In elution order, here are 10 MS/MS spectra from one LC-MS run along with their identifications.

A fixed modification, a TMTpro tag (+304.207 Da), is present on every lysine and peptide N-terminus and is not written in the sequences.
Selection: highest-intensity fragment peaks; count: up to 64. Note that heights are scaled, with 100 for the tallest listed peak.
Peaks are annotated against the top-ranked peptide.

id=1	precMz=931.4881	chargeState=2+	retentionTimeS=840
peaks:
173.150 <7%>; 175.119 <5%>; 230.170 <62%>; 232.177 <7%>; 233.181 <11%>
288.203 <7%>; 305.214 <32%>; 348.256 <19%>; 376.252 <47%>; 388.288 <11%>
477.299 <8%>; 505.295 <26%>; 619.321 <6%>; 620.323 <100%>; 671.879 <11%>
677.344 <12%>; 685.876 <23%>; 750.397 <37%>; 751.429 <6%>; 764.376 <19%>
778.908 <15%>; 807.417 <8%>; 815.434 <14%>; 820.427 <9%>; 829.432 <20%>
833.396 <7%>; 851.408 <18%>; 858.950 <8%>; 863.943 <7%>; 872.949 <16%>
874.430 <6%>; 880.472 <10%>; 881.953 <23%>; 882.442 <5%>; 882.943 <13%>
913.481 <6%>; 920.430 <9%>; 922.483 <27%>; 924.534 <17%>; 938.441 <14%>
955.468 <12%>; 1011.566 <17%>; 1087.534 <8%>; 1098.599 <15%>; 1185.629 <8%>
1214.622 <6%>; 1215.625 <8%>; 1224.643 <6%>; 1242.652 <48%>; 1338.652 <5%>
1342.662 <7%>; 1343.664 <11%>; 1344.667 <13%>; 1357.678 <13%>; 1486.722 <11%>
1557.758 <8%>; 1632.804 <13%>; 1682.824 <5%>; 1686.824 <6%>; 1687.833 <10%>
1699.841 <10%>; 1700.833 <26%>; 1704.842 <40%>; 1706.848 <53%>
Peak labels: 924.534 [y6], 1011.566 [y7 +S], 1098.599 [y8 +S], 1185.629 [y9 +S], 1242.652 [y10 +G], 1357.678 [y11 +D], 1486.722 [y12 +E], 376.252 [b1 +A], 505.295 [b2 +E], 620.323 [b3 +D], 677.344 [b4 +G], 764.376 [b5 +S], 851.408 [b6 +S], 938.441 [b7 +S], 685.876 [b8 2+ +K], 750.397 [b9 2+ +E], 778.908 [b10 2+ +G], 829.432 [b11 2+ +T], 872.949 [b12 2+ +S], 1224.643 [y10-H2O], 833.396 [b6-H2O], 920.430 [b7-H2O], 820.427 [b11-H2O 2+], 863.943 [b12-H2O 2+], 348.256 [a1], 477.299 [a2], 922.483 [precursor-H2O 2+], 305.214 [whole tag]
Top candidate: AEDGSSSKEGTSV
Confidence: 0.99

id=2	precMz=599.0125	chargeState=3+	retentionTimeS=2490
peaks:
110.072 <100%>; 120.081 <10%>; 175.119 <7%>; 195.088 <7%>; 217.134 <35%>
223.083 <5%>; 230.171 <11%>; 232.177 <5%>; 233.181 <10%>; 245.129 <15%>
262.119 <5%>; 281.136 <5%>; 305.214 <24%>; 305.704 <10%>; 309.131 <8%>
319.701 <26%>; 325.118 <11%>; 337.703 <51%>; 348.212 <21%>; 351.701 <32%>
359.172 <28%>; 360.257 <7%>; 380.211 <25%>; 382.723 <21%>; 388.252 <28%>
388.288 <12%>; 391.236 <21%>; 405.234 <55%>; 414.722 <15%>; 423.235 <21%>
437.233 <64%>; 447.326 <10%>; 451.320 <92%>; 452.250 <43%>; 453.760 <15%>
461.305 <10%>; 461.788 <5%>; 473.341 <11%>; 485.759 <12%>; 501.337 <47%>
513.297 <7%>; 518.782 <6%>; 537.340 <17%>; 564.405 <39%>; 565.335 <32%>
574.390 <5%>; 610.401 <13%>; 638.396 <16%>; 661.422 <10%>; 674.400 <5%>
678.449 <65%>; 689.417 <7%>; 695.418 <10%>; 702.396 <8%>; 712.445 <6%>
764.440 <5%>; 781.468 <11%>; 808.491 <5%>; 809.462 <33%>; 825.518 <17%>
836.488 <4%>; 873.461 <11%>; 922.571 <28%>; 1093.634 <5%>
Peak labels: 451.320 [y1 +K], 564.405 [y2 +L], 678.449 [y3 +N], 825.518 [y4 +F], 922.571 [y5 +P], 461.788 [y5 2+], 1093.634 [y7 +GN], 452.250 [b1 +M[Oxidation]], 565.335 [b2 +I], 702.396 [b3 +H], 351.701 [b3 2+], 380.211 [b4 2+ +G], 873.461 [b5 +N], 437.233 [b5 2+], 485.759 [b6 2+ +P], 661.422 [y3-NH3], 808.491 [y4-NH3], 501.337 [b2-CH4SO], 638.396 [b3-CH4SO], 695.418 [b4-CH4SO], 809.462 [b5-CH4SO], 537.340 [a2], 674.400 [a3], 195.088 [int HG], 217.134 [int PF-CO], 245.129 [int PF], 262.119 [int FN], 309.131 [int HGN], 359.172 [int NPF], 110.072 [imm. H], 120.081 [imm. F], 305.214 [whole tag]
Top candidate: M[Oxidation]IHGNPFNLK
Confidence: 0.99

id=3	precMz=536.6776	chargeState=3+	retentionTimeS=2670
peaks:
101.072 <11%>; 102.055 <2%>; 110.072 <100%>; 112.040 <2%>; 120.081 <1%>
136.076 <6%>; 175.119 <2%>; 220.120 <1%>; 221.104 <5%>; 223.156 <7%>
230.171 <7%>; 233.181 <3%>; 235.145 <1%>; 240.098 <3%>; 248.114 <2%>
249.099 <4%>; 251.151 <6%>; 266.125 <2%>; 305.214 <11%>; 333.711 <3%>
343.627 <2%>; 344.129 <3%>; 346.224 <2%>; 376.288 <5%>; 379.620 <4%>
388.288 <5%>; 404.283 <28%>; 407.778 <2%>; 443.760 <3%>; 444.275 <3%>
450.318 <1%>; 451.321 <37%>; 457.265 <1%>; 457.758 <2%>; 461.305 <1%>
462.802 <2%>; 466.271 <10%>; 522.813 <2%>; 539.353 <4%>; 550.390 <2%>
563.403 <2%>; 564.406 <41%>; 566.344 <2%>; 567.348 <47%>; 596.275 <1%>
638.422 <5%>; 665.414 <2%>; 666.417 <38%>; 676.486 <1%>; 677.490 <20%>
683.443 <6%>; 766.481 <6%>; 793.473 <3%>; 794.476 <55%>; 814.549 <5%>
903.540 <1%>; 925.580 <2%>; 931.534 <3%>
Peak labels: 451.321 [y1 +K], 564.406 [y2 +L], 677.490 [y3 +L], 814.549 [y4 +H], 407.778 [y4 2+], 404.283 [b1 +V], 567.348 [b2 +Y], 666.417 [b3 +V], 794.476 [b4 +Q], 931.534 [b5 +H], 466.271 [b5 2+], 522.813 [b6 2+ +L], 925.580 [y5-NH3], 457.265 [b5-H2O 2+], 457.758 [b5-NH3 2+], 376.288 [a1], 539.353 [a2], 638.422 [a3], 766.481 [a4], 903.540 [a5], 223.156 [int HL-CO], 251.151 [int HL], 266.125 [int QH], 101.072 [imm. Q], 110.072 [imm. H], 136.076 [imm. Y], 305.214 [whole tag]
Top candidate: VYVQHLLK
Confidence: 0.99

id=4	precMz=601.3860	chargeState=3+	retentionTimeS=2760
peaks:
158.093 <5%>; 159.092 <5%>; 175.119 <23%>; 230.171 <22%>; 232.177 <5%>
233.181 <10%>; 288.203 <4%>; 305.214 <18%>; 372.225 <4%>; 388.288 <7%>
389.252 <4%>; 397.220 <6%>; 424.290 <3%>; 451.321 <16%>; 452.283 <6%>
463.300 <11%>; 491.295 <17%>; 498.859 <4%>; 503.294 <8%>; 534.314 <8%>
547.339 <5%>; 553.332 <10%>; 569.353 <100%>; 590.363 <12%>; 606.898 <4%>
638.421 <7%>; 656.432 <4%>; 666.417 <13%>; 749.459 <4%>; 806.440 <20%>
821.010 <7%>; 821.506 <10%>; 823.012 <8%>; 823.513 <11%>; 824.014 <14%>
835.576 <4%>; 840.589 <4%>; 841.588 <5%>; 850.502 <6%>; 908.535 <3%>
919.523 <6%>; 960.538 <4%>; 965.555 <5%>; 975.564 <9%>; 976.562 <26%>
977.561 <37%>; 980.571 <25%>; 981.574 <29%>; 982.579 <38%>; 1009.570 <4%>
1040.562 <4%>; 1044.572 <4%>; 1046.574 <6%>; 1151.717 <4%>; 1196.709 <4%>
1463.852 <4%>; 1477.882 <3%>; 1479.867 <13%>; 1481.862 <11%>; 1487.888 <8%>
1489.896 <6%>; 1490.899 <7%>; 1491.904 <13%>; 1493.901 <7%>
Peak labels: 451.321 [y1 +K], 498.859 [y3 2+ +LK], 606.898 [y5 2+ +TD], 656.432 [y6 2+ +V], 491.295 [b1 +W], 590.363 [b2 +V], 806.440 [b4 +TD], 919.523 [b5 +L], 463.300 [a1], 159.092 [imm. W], 305.214 [whole tag]
Top candidate: WVTDLKK
Confidence: 0.90

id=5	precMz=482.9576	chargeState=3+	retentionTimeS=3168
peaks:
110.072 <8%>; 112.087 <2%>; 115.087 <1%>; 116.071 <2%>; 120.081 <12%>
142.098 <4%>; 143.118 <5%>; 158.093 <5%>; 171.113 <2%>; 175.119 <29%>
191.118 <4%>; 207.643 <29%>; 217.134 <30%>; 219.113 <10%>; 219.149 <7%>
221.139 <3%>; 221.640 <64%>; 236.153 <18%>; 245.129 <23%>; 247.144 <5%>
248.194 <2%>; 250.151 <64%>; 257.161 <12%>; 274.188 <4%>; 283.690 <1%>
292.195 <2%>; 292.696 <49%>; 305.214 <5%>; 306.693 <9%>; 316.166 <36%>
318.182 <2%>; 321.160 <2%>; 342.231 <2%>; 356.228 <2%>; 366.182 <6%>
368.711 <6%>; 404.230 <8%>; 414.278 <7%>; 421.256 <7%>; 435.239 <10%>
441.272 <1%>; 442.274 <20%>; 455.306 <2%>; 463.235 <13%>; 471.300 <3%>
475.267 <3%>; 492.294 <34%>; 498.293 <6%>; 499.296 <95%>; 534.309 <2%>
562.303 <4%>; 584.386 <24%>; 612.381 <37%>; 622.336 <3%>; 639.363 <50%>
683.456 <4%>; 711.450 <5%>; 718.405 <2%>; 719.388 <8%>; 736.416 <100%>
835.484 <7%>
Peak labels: 175.119 [y1 +R], 274.188 [y2 +V], 421.256 [y3 +F], 492.294 [y4 +A], 639.363 [y5 +F], 736.416 [y6 +P], 368.711 [y6 2+], 835.484 [y7 +V], 442.274 [b1 +H], 221.640 [b1 2+], 499.296 [b2 +G], 250.151 [b2 2+], 612.381 [b3 +L], 306.693 [b3 2+], 711.450 [b4 +V], 356.228 [b4 2+], 158.093 [y1-NH3], 257.161 [y2-NH3], 404.230 [y3-NH3], 475.267 [y4-NH3], 622.336 [y5-NH3], 719.388 [y6-NH3], 414.278 [a1], 471.300 [a2], 584.386 [a3], 683.456 [a4], 143.118 [int GL-CO], 171.113 [int GL], 191.118 [int FA-CO], 217.134 [int PF-CO], 219.113 [int FA], 219.149 [int FV-CO], 245.129 [int PF], 247.144 [int FV], 316.166 [int PFA], 318.182 [int AFV], 366.182 [int FAF], 463.235 [int PFAF], 562.303 [int PFAFV], 110.072 [imm. H], 112.087 [imm. R-NH3], 120.081 [imm. F], 305.214 [whole tag]
Top candidate: HGLVPFAFVR
Confidence: 0.99

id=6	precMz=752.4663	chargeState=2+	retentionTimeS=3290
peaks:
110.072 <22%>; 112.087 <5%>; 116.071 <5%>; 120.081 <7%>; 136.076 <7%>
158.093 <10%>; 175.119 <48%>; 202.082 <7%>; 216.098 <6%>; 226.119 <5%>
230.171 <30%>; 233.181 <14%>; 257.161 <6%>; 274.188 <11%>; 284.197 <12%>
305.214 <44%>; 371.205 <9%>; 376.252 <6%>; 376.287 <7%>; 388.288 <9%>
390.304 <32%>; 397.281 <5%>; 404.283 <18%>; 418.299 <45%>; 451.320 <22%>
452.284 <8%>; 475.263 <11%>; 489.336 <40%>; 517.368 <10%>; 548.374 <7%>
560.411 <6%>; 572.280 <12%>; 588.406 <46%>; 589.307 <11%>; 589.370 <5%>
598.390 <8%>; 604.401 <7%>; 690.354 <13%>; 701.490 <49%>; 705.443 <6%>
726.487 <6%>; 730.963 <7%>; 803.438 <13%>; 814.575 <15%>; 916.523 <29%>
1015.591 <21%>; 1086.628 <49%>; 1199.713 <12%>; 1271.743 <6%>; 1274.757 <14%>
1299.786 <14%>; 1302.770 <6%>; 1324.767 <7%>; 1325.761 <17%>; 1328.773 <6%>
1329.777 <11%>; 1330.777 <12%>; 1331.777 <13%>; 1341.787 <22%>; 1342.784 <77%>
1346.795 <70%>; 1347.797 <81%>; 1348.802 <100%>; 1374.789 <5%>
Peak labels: 175.119 [y1 +R], 274.188 [y2 +V], 475.263 [y4 +SN], 589.307 [y5 +N], 690.354 [y6 +T], 803.438 [y7 +I], 916.523 [y8 +L], 1015.591 [y9 +V], 1086.628 [y10 +A], 418.299 [b1 +L], 489.336 [b2 +A], 588.406 [b3 +V], 701.490 [b4 +L], 814.575 [b5 +I], 158.093 [y1-NH3], 257.161 [y2-NH3], 371.205 [y3-NH3], 572.280 [y5-NH3], 390.304 [a1], 560.411 [a3], 284.197 [int AVL], 397.281 [int AVLI], 112.087 [imm. R-NH3], 305.214 [whole tag]
Top candidate: LAVLITNSNVR
Confidence: 0.99

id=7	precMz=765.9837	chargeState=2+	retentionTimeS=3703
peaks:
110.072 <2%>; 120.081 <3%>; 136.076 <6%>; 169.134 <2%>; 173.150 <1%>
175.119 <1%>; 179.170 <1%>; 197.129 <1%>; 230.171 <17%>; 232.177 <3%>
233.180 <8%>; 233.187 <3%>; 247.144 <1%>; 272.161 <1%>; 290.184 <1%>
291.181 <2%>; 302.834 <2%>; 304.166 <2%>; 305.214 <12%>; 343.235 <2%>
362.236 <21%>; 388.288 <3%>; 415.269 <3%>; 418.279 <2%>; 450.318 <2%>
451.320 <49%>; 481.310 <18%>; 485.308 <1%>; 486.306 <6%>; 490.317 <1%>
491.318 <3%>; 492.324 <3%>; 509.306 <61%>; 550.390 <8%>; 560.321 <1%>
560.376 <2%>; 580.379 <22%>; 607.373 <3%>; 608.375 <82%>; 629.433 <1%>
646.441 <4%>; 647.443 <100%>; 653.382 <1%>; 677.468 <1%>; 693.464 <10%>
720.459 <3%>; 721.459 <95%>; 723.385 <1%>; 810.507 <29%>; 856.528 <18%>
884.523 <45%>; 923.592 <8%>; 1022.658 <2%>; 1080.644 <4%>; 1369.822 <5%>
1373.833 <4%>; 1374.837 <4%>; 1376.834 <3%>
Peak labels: 451.320 [y1 +K], 550.390 [y2 +V], 647.443 [y3 +P], 810.507 [y4 +Y], 923.592 [y5 +L], 1022.658 [y6 +V], 362.236 [b1 +G], 509.306 [b2 +F], 608.375 [b3 +V], 721.459 [b4 +L], 884.523 [b5 +Y], 1080.644 [b7 +PV], 629.433 [y3-H2O], 481.310 [a2], 580.379 [a3], 693.464 [a4], 856.528 [a5], 169.134 [int PV-CO], 197.129 [int PV], 247.144 [int FV], 120.081 [imm. F], 136.076 [imm. Y], 305.214 [whole tag]
Top candidate: GFVLYPVK
Confidence: 0.99

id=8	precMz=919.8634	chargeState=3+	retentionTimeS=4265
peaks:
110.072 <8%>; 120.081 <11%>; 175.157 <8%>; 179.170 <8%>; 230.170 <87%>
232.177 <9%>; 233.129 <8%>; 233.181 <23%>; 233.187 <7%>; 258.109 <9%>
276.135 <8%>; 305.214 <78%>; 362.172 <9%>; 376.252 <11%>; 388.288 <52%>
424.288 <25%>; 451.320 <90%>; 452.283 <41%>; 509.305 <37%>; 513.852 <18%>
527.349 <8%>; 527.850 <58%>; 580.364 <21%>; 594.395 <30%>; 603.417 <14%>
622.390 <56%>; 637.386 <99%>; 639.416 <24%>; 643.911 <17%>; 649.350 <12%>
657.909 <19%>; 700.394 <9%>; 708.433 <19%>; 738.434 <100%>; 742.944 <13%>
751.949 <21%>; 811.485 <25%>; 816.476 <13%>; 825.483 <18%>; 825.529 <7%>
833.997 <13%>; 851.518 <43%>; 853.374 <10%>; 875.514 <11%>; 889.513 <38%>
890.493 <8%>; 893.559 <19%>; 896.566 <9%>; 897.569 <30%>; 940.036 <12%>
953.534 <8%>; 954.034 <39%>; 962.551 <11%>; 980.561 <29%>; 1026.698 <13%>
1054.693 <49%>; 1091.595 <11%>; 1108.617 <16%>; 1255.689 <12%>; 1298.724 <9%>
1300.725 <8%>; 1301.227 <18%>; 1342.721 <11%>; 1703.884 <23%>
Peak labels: 451.320 [y1 +K], 580.364 [y2 +E], 637.386 [y3 +G], 738.434 [y4 +T], 851.518 [y5 +L], 980.561 [y6 +E], 1108.617 [y7 +Q], 1255.689 [y8 +F], 1342.721 [y9 +S], 1703.884 [y12 +PYT], 452.283 [b1 +F], 509.305 [b2 +G], 622.390 [b3 +L], 1054.693 [b4 +K], 527.850 [b4 2+], 657.909 [b6 2+ +PY], 708.433 [b7 2+ +T], 751.949 [b8 2+ +S], 825.483 [b9 2+ +F], 889.513 [b10 2+ +Q], 954.034 [b11 2+ +E], 962.551 [y6-H2O], 1091.595 [y7-NH3], 742.944 [b8-H2O 2+], 816.476 [b9-H2O 2+], 424.288 [a1], 594.395 [a3], 1026.698 [a4], 258.109 [int QE], 276.135 [int FQ], 362.172 [int PYT], 603.417 [int GLK], 120.081 [imm. F], 305.214 [whole tag]
Top candidate: FGLKPYTSFQELTGEK
Confidence: 0.99

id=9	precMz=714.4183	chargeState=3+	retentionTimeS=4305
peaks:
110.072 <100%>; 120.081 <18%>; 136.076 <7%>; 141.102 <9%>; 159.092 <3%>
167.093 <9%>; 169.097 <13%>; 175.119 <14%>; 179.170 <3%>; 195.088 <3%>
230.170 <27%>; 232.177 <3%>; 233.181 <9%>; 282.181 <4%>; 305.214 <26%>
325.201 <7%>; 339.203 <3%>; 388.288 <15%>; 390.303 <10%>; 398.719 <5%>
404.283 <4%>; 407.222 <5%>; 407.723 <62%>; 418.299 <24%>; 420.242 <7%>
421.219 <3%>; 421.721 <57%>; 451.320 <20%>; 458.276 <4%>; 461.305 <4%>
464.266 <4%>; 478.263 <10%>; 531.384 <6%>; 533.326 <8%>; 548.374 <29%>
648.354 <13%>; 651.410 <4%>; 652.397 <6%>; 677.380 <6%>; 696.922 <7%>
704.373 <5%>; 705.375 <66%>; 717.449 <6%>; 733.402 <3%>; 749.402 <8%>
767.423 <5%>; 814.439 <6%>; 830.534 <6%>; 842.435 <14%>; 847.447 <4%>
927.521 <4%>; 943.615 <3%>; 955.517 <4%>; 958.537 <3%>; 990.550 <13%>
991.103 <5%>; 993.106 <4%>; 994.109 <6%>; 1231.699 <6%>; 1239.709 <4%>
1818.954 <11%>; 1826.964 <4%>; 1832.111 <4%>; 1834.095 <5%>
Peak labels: 175.119 [y1 +R], 733.402 [y6], 847.447 [y7 +N], 696.922 [y9 2+ +LK], 420.242 [b1 +D], 533.326 [b2 +I], 749.402 [b4 +TD], 927.521 [b11 2+], 305.214 [whole tag]
Top candidate: DITDLKNSIMNIR
Confidence: 0.90
Further peaks fit a co-eluting peptide: LLGELLKDNSK (3+), giving 451.320 [y1], 531.384 [b2], 652.397 [y3], 717.449 [b4], 767.423 [y4], 830.534 [b5], 943.615 [b6]

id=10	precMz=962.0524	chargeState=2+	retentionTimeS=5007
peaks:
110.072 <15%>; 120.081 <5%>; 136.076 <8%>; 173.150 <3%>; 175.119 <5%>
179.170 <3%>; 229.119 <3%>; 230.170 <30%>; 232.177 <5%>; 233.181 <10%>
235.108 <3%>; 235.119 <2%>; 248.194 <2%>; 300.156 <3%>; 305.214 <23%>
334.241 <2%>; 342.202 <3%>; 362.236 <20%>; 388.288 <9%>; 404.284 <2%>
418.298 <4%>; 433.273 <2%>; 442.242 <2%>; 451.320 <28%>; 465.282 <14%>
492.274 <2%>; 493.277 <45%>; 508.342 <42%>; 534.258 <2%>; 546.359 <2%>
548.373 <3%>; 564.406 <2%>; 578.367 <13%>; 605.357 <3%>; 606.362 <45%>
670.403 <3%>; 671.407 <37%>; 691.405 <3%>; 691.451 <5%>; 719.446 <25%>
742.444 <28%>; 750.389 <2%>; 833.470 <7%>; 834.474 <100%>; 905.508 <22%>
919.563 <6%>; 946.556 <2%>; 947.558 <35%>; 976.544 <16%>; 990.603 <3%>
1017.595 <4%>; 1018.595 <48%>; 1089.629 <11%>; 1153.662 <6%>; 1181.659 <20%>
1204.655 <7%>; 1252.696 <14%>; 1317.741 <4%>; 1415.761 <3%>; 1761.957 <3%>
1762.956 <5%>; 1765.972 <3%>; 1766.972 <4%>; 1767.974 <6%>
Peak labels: 451.320 [y1 +K], 508.342 [y2 +G], 671.407 [y3 +Y], 742.444 [y4 +A], 905.508 [y5 +Y], 976.544 [y6 +A], 1089.629 [y7 +L], 1204.655 [y8 +D], 1317.741 [y9 +L], 362.236 [b1 +G], 493.277 [b2 +M], 606.362 [b3 +L], 719.446 [b4 +L], 834.474 [b5 +D], 947.558 [b6 +L], 1018.595 [b7 +A], 1181.659 [b8 +Y], 1252.696 [b9 +A], 1415.761 [b10 +Y], 334.241 [a1], 465.282 [a2], 578.367 [a3], 691.451 [a4], 919.563 [a6], 990.603 [a7], 1153.662 [a8], 229.119 [int LD], 235.108 [int AY], 300.156 [int DLA], 342.202 [int LLD], 136.076 [imm. Y], 305.214 [whole tag]
Top candidate: GMLLDLAYAYGK
Confidence: 0.99

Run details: The sample under study is from Mus musculus. Liver fractions run on short gels, in-gel trypsin digestion, TMT 18-plex labelling, pooled, basic pH reverse-phase offline fractionation, nano C18 acidic LC-MS/MS (90 min) in data-dependent HCD mode. Recorded for this sample: run type: fraction series; material: liver; fraction: 15. Enzyme: trypsin. Measured on Orbitrap Exploris 480 (HCD).